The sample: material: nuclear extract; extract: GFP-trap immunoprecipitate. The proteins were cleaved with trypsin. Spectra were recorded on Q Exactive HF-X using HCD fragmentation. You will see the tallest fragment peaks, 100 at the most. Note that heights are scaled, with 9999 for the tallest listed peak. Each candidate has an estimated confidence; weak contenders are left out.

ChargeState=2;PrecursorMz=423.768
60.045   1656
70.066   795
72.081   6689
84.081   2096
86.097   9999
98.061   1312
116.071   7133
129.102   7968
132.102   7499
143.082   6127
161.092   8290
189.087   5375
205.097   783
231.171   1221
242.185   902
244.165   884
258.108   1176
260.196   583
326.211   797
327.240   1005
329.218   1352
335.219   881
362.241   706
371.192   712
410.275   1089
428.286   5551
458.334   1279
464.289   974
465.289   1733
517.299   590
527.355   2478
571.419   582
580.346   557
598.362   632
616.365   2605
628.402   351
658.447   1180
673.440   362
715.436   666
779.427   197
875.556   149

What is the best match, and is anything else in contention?
1. STSLKVVL - confident

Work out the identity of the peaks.
L/I immonium: 86.10
a2: 161.09
y1: 132.10
V immonium: 72.08
int. SLKV: 428.29
b2: 189.09
b6: 616.37
K-NH3 immonium: 84.08
a1: 60.05
int. SLK: 329.22
y4: 458.33
y2: 231.17
y6: 658.45
b3-H2O: 258.11
int. KVV: 327.24
int. LK: 242.19
b4-H2O: 371.19
b7: 715.44
b6-H2O: 598.36
b5: 517.30
y5: 571.42

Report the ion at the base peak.
That's L/I immonium at m/z 86.097, in other words the immonium ion of leucine or isoleucine.

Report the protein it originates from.
TAR DNA-binding protein 43 (Tardbp, Q6VYI4), residues 297 to 304.

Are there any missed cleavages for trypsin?
Missed cleavages: 1; C-terminal to K5.